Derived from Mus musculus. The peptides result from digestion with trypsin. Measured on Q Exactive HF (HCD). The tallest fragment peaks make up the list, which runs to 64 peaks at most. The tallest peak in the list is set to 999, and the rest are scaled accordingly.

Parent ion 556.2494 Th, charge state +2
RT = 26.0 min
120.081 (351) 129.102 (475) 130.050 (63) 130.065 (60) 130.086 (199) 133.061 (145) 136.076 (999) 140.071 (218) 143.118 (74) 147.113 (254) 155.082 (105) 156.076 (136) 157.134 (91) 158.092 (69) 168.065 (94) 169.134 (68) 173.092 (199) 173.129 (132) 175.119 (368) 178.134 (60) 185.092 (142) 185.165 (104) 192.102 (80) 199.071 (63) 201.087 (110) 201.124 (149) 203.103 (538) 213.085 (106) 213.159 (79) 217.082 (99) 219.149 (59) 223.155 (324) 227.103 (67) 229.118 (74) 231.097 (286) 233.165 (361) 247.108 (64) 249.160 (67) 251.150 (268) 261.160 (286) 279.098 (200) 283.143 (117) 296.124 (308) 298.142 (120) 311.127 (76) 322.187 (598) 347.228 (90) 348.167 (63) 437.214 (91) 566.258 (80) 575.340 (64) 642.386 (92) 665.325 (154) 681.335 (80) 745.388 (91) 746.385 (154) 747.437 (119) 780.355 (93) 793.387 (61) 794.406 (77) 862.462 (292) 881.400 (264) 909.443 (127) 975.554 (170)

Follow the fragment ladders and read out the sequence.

Charge 2+ and m/z 556.2494 put the neutral mass of the precursor at 1110.484 Da.

The y series goes from the C-terminus, and its starting value is water plus a proton (19.018):
y1 175.119: +156.101 = R
y2 322.187: +147.068 = F
y3 437.214: +115.027 = D
y4 566.258: +129.044 = E
y5 665.325: +99.067 = V
y6 780.355: +115.030 = D
y7 881.400: +101.045 = T
Between the last y ion and the whole peptide (MH+): 230.09 = a mass that would fit E + T, or M + V

Putting the steps together: {230.09}TDVEDFR. This is not a full sequence.

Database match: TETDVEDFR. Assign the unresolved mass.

TE weighs 230.090, for the gap of 230.09.
Whole peptide: calculated 1110.483 Da, measured 1110.484.

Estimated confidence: 0.99
What each peak is:
| m/z | ion |
|---|---|
| 120.081 | imm F |
| 158.092 | y1-NH3 |
| 175.119 | y1 |
| 203.103 | a2 |
| 213.085 | b2-H2O |
| 231.097 | b2 |
| 322.187 | y2 |
| 437.214 | y3 |
| 566.258 | y4 |
| 665.325 | y5 |
| 780.355 | y6 |
| 881.400 | y7 |